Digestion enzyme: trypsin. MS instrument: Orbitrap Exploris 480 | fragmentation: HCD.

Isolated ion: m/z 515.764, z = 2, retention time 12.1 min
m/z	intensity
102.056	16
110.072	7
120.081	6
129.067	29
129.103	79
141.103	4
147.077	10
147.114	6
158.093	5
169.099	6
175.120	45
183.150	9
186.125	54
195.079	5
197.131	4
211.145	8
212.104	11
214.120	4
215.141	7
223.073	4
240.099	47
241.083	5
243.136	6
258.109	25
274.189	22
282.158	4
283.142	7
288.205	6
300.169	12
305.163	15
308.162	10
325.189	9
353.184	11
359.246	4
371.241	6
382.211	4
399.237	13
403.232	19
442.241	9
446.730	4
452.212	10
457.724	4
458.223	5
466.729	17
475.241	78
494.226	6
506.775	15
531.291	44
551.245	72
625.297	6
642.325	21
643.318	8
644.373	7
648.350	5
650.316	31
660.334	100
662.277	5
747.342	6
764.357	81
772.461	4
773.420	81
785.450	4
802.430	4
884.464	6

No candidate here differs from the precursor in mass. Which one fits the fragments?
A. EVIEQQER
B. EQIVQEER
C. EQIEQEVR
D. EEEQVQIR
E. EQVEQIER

EQIEQEVR, choice C. How many b and y ions match? 1 for A, 4 for B, 7 for C, 2 for D and 3 for E.

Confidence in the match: 99%
Interpreted peaks: y1 (175.120); y2 (274.189); y3 (403.232); y4 (531.291); y5 (660.334); y6 (773.420); b2 (258.109); y1-NH3 (158.093); y5-H2O (642.325); y7-H2O++ (442.241); b2-H2O (240.099); b2-NH3 (241.083); b3-H2O (353.184); a1 (102.056)